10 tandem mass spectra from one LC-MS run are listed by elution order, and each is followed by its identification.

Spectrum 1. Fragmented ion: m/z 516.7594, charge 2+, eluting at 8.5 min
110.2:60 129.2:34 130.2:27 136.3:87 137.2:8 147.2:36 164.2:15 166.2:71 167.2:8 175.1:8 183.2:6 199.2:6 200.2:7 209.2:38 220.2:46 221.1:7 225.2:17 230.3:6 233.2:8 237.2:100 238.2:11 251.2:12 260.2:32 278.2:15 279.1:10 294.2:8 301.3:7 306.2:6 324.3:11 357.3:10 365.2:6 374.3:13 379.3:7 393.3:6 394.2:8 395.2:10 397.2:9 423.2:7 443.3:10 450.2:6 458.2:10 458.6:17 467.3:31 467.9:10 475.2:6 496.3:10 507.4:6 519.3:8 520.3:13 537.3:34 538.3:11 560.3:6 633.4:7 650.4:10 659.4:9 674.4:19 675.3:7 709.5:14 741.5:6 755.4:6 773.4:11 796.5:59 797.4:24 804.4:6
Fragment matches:
ion	m/z
y1 +K	147.2
y2 +I	260.2
y3 +N	374.3
y4 +Y	537.3
y6 +GD	709.5
y7 +S	796.5
y8++ +H	467.3
b2 +VH	237.2
b3 +S	324.3
b5 +GD	496.3
b6 +Y	659.4
b7 +N	773.4
y1-H2O	129.2
y3-NH3	357.3
b3-H2O	306.2
b7-H2O	755.4
a2	209.2
immonium H	110.2
immonium Y	136.3
y4 iso1	538.3
y7 iso1	797.4
Assignment: VHSGDYNIK, 99%
Monoisotopic mass: 1031.5036 Da; Mass error: +0.6 ppm; Intensity explained: 56%; Bonds covered: 7 of 8; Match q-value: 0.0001; Species: Apis mellifera; Order not fixed by the main ion series: G4-D5

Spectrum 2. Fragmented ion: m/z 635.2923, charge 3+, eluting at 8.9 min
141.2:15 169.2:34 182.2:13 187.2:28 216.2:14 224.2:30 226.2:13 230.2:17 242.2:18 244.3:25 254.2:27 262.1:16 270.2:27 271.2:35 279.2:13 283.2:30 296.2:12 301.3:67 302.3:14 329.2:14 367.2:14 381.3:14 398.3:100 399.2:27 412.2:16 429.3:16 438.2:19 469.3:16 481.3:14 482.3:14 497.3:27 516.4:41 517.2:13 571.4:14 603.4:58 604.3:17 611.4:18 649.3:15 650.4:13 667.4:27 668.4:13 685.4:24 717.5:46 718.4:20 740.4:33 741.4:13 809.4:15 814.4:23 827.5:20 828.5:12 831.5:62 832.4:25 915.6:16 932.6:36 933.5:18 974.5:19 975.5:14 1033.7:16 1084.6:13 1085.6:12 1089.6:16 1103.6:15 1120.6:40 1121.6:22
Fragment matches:
ion	m/z
y2 +PK	244.3
y3 +G	301.3
y4 +Q	429.3
y5 +S	516.4
y6 +S	603.4
y7 +N	717.5
y8 +N	831.5
y9 +T	932.6
y10 +T	1033.7
y11 +S	1120.6
b2 +EG	187.2
b7	685.4
y2-H2O	226.2
y3-H2O	283.2
y8-NH3	814.4
y9-NH3	915.6
y11-NH3	1103.6
b2-H2O	169.2
b4-H2O	367.2
b7-H2O	667.4
y5 iso1	517.2
y6 iso1	604.3
y7 iso1	718.4
y8 iso1	832.4
y9 iso1	933.5
y11 iso1	1121.6
Assignment: EGTPANDVSTTNNSSQGPK, 99%
Monoisotopic mass: 1902.8555 Da; Mass error: -0.2 ppm; Intensity explained: 50%; Bonds covered: 12 of 18; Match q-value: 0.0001; Species: Apis mellifera; Order not fixed by the main ion series: E1-G2, T3-D7, P18-K19

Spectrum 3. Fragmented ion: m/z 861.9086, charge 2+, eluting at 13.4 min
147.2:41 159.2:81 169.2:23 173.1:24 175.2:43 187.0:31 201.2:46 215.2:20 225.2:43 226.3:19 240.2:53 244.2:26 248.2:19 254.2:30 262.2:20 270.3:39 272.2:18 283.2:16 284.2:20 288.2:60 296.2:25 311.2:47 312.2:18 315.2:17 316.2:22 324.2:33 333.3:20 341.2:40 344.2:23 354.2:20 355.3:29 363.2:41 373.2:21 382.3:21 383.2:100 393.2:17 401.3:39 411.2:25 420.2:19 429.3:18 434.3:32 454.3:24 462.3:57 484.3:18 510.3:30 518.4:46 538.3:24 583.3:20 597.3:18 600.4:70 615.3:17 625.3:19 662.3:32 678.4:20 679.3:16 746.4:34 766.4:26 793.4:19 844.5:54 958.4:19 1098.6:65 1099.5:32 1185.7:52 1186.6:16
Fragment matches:
ion	m/z
y1 +K	147.2
y3 +SV	333.3
y4 +S	420.2
y6 +EE	678.4
y10	1098.6
y11 +S	1185.7
b2 +LT	215.2
b3 +W	401.3
b4 +H	538.3
b5 +S	625.3
y3-H2O	315.2
y3-NH3	316.2
b3-H2O	383.2
a2	187.0
a3	373.2
a4	510.3
a5	597.3
y7 or b7	793.4
immonium W	159.2
y10 iso1	1099.5
y11 iso1	1186.6
Assignment: LTWHSPAHDEESSVK, 99%
Monoisotopic mass: 1721.8009 Da; Mass error: +1.0 ppm; Intensity explained: 35%; Bonds covered: 8 of 14; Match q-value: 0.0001; Species: Apis mellifera; Order not fixed by the main ion series: L1-T2, P6-D9, S13-V14

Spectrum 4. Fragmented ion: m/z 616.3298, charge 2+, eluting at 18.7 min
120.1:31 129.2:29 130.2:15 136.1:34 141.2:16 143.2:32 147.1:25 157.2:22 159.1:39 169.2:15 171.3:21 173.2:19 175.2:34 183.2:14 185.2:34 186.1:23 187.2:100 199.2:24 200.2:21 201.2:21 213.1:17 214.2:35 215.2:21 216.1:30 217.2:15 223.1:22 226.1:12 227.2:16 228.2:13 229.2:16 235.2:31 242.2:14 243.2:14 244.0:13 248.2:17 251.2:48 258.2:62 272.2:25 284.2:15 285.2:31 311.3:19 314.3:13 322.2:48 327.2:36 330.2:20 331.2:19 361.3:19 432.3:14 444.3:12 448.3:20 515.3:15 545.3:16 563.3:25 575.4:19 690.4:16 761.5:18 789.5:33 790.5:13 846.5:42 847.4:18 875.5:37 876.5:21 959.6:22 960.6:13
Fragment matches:
ion	m/z
y1 +K	147.1
y2 +T	248.2
y3 +L	361.3
y4 +A	432.3
y5 +L	545.3
y7 +SE	761.5
y8 +N	875.5
b2 +GE	187.2
b3 +A	258.2
y1-H2O	129.2
b2-H2O	169.2
a2	159.1
y8 iso1	876.5
Assignment: GEAVNSELALTK, 99%
Monoisotopic mass: 1230.6456 Da; Mass error: -0.4 ppm; Intensity explained: 26%; Bonds covered: 9 of 11; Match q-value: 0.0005; Species: Apis mellifera; Order not fixed by the main ion series: G1-E2, S6-E7

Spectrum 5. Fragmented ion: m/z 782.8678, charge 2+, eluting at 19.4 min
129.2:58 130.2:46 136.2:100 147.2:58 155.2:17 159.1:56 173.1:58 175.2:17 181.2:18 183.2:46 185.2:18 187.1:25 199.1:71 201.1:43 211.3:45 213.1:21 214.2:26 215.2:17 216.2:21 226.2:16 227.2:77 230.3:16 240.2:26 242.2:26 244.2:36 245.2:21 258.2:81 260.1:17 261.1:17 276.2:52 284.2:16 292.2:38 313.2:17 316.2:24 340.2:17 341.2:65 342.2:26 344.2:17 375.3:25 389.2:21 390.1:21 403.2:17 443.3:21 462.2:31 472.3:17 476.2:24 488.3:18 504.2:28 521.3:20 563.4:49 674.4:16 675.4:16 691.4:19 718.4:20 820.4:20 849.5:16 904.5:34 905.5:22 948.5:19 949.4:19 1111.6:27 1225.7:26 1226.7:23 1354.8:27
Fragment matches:
ion	m/z
y1 +K	147.2
y2 +E	276.2
y3 +W	462.2
y4 +T	563.4
y5 +Q	691.4
y6 +E	820.4
y7 +Q	948.5
y8 +Y	1111.6
y9 +N	1225.7
y10 +E	1354.8
b2 +LP	211.3
b3 +E	340.2
y1-H2O	129.2
y2-H2O	258.2
y5-NH3	674.4
a2	183.2
immonium Y	136.2
immonium W	159.1
y9 iso1	1226.7
Assignment: LPENYQEQTWEK, 99%
Monoisotopic mass: 1563.7205 Da; Mass error: +0.3 ppm; Intensity explained: 39%; Bonds covered: 10 of 11; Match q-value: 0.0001; Species: Apis mellifera; Order not fixed by the main ion series: L1-P2

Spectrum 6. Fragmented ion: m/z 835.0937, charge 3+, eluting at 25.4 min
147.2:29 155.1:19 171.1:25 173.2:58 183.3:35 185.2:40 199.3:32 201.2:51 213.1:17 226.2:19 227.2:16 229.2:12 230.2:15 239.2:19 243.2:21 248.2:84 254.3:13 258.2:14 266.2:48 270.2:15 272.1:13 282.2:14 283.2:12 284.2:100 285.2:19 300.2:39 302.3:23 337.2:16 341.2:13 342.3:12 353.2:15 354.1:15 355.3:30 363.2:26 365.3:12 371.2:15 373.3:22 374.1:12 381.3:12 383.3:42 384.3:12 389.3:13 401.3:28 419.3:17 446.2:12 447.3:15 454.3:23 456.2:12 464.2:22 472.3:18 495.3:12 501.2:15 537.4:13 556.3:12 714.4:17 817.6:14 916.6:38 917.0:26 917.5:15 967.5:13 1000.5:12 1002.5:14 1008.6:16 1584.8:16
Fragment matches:
ion	m/z
y1 +K	147.2
y2 +T	248.2
y3 +D	363.2
y4 +T	464.2
y6 +SY	714.4
y17++	916.6
y18++ +T	967.5
y19++ +A	1002.5
b2 +VT	201.2
b3 +T	302.3
b4 +V	401.3
y2-H2O	230.2
y4-H2O	446.2
y4-NH3	447.3
b3-H2O	284.2
b4-H2O	383.3
a2	173.2
a4	373.3
b4-H2O iso1	384.3
Assignment: VTTVVATPGAGPDRPQEISYTDTK, 90%
Monoisotopic mass: 2502.2602 Da; Mass error: -0.4 ppm; Intensity explained: 43%; Bonds covered: 11 of 23; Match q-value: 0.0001; Species: Apis mellifera; Order not fixed by the main ion series: V1-T2, P8-I18, S19-Y20

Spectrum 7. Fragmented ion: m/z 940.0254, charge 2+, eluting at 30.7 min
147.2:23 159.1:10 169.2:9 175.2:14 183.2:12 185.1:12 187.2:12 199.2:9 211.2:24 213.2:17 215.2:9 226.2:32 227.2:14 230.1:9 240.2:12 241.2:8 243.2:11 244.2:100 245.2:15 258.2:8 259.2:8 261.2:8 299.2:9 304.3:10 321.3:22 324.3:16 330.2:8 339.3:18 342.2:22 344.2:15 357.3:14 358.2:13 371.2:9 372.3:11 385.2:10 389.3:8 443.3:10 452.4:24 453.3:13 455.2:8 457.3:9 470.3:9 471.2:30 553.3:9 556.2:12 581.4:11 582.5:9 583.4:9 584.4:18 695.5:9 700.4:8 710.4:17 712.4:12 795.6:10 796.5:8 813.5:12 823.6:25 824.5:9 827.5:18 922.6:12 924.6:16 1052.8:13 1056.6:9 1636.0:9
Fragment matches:
ion	m/z
y1 +K	147.2
y2 +P	244.2
y3 +I	357.3
y9	1056.6
b2 +KP	226.2
b3 +L	339.3
b4 +I	452.4
b5 +E	581.4
b6 +E	710.4
b7 +I	823.6
b8 +T	924.6
b9 +K	1052.8
y6-H2O	712.4
b3-H2O	321.3
a7	795.6
y7 or y14++	827.5
b7 iso1	824.5
Assignment: KPLIEEITKPDEEIPK, 98%
Monoisotopic mass: 1878.0350 Da; Mass error: +0.7 ppm; Intensity explained: 40%; Bonds covered: 11 of 15; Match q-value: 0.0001; Species: Apis mellifera; Order not fixed by the main ion series: K1-P2, P10-E13

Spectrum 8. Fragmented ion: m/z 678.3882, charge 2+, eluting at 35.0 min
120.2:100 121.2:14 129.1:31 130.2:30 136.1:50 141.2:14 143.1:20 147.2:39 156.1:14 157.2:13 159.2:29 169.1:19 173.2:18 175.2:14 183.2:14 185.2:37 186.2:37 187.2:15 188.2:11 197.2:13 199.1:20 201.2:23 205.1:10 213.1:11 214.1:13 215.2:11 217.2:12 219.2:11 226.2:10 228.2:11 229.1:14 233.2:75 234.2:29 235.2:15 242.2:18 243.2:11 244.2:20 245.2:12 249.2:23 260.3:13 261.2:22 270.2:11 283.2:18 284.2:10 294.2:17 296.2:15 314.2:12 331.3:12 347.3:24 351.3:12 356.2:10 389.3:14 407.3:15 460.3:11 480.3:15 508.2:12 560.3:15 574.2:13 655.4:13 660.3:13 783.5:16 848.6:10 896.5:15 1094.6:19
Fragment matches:
ion	m/z
y1 +K	147.2
y2 +L	260.3
y3 +S	347.3
y4 +I	460.3
y6++ +QL	351.3
y7 +F	848.6
b2 +AA	143.1
b3 +V	242.2
b5 +EH	508.2
b6 +F	655.4
b7 +Q	783.5
b8 +L	896.5
y1-H2O	129.1
a3	214.1
a5	480.3
immonium F	120.2
Assignment: AAVEHFQLISLK, 99%
Monoisotopic mass: 1354.7609 Da; Mass error: +0.7 ppm; Intensity explained: 29%; Bonds covered: 9 of 11; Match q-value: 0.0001; Species: Apis mellifera; Order not fixed by the main ion series: E4-H5

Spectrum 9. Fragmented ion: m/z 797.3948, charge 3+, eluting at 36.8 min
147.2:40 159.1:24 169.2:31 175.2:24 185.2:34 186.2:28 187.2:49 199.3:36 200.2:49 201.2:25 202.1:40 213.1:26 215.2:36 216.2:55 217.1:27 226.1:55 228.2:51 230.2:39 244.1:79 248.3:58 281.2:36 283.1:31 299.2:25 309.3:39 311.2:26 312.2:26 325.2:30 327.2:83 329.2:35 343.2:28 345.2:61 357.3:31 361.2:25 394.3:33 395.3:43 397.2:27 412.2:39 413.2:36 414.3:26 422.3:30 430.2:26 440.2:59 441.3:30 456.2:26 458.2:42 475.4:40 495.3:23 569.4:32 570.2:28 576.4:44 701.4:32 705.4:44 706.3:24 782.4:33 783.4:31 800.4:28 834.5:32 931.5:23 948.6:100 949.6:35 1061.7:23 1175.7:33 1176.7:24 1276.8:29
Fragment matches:
ion	m/z
y1 +K	147.2
y2 +T	248.3
y3 +I	361.2
y4 +N	475.4
y5 +T	576.4
y6 +E	705.4
y7 +E	834.5
y8 +N	948.6
y9 +I	1061.7
y10 +N	1175.7
y11 +T	1276.8
b2 +EN	244.1
b3 +T	345.2
b4 +I	458.2
b6 +EN	701.4
b7 +V	800.4
y3-H2O	343.2
y8-NH3	931.5
b2-H2O	226.1
b3-H2O	327.2
b4-H2O	440.2
b7-H2O	782.4
a2	216.2
a4	430.2
y6 iso1	706.3
y8 iso1	949.6
y10 iso1	1176.7
Assignment: ENTIENVSNLTNINEETNITK, 99%
Monoisotopic mass: 2389.1609 Da; Mass error: +0.7 ppm; Intensity explained: 49%; Bonds covered: 16 of 20; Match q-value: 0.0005; Species: Apis mellifera; Order not fixed by the main ion series: E1-N2, E5-N6, S8-L10

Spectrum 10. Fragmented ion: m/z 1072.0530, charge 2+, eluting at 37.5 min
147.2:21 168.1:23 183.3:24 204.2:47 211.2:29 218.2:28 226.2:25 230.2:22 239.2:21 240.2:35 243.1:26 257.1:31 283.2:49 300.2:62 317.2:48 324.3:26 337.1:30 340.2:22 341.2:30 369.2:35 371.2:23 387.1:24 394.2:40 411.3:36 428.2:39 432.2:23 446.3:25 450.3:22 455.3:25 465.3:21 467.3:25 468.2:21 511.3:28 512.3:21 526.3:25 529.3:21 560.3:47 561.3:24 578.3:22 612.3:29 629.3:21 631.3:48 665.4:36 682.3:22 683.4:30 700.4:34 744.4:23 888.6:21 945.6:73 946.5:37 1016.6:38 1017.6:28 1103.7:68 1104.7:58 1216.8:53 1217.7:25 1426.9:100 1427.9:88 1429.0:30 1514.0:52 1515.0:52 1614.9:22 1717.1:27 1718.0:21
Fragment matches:
ion	m/z
y1 +K	147.2
y2 +A	218.2
y3 +V	317.2
y4 +E	446.3
y5 +N	560.3
y6 +A	631.3
y7 +L	744.4
y9 +GS	888.6
y10 +G	945.6
y11 +A	1016.6
y12 +S	1103.7
y13 +L	1216.8
y14++ +I	665.4
y15 +P	1426.9
y16 +S	1514.0
y17 +T	1614.9
b3 +GNQ	300.2
b4 +Q	428.2
b5 +T	529.3
b3-NH3	283.2
b4-NH3	411.3
b5-H2O	511.3
b6-H2O	612.3
b7-NH3	700.4
y10 iso1	946.5
y11 iso1	1017.6
y12 iso1	1104.7
y13 iso1	1217.7
y15 iso1	1427.9
y16 iso1	1515.0
Assignment: GNQQTTSPILSAGGSLANEVAK, 99%
Monoisotopic mass: 2142.0917 Da; Mass error: -0.1 ppm; Intensity explained: 59%; Bonds covered: 18 of 21; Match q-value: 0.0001; Species: Apis mellifera; Order not fixed by the main ion series: G1-Q3, G14-S15

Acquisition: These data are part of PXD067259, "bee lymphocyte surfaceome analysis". Species: Apis mellifera. Hemolymph hemocytes pelleted, washed with EDTA-DPBS or EDTA-ABC, cell-surface shaving with trypsin 1 h at 37°C, supernatant further digested 16 h, Omix tip cleanup; nano LC (uPAC column) on Orbitrap Exploris 240, 60 min DDA shotgun. Experimental condition: material: hemocytes; extract: cell-surface tryptic shaving peptides. Peptides were produced with trypsin as the protease. Run on Orbitrap Exploris 240, fragmented with HCD. Fragment tolerance: 0.5 m/z.